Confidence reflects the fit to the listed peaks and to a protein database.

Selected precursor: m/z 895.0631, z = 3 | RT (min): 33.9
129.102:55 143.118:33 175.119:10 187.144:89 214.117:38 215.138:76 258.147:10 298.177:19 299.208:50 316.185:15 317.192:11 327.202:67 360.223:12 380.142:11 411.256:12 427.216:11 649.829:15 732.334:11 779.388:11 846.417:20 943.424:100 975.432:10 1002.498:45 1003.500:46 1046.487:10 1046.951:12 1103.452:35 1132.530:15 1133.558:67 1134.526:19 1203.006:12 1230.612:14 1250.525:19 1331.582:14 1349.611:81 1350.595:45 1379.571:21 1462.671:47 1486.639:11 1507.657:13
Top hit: ITDDM[Oxidation]DQVELKEFC[Carbamidomethyl]PNEQNWR
Match confidence: 90%
Modifications: oxidation on M5 and carbamidomethylation on C14
Mass error: -0.6 ppm
Intensity explained: 32%
Bonds covered: 9 of 20
Organism: Homo sapiens
Measured neutral mass: 2682.167 Da
Fragment annotation:
ion	m/z
y1+	175.119
a2+	187.144
b2+	215.138
y5+	732.334
y7+	943.424
y16++	1046.487
y8+	1103.452
y9+	1250.525
y10+	1379.571
y11+	1507.657

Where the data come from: Sample species: Homo sapiens. Recorded for this sample: material: ejaculated spermatozoa. Peptides were produced with trypsin as the protease. Dissociation method: HCD.